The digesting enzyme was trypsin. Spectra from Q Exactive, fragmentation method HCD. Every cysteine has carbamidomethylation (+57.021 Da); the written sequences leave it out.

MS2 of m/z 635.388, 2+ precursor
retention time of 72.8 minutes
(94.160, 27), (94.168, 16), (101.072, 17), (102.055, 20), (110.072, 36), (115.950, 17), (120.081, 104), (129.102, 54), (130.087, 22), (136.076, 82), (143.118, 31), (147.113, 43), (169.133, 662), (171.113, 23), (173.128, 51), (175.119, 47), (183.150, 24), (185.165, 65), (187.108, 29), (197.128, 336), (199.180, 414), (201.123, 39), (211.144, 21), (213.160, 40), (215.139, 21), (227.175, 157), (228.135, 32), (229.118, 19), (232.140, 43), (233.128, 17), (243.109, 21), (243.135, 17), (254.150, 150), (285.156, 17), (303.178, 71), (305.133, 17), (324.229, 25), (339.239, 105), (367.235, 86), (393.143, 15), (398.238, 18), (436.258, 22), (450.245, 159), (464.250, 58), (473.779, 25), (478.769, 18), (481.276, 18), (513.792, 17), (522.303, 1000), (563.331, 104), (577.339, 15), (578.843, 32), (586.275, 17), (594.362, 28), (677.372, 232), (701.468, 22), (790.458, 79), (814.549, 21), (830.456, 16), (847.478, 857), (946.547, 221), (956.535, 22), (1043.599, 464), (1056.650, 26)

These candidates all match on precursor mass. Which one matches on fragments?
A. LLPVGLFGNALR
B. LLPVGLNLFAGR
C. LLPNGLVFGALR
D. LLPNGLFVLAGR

B, which is LLPVGLNLFAGR. Series b and y, matched ions: 11 for A, 15 for B, 9 for C and 10 for D.

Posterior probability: 99%
Ion assignments: imm(F) = 120.081, GL-CO internal = 143.118, PV-CO internal = 169.133, GL internal = 171.113, y1 = 175.119, LP-CO internal = 183.150, PV internal = 197.128, a2 = 199.180, LP internal = 211.144, b2 = 227.175, LN internal = 228.135, y2 = 232.140, PVG internal = 254.150, GLN internal = 285.156, y3 = 303.178, b3 = 324.229, LPVG internal = 367.235, GLNL internal = 398.238, y4 = 450.245, y9 2+ = 473.779, PVGLN internal = 481.276, y10-NH3 2+ = 513.792, y10 2+ = 522.303, y5 = 563.331, y11 2+ = 578.843, PVGLNL internal = 594.362, y6 = 677.372, y7 = 790.458, y8-NH3 = 830.456, y8 = 847.478, y9 = 946.547, y10 = 1043.599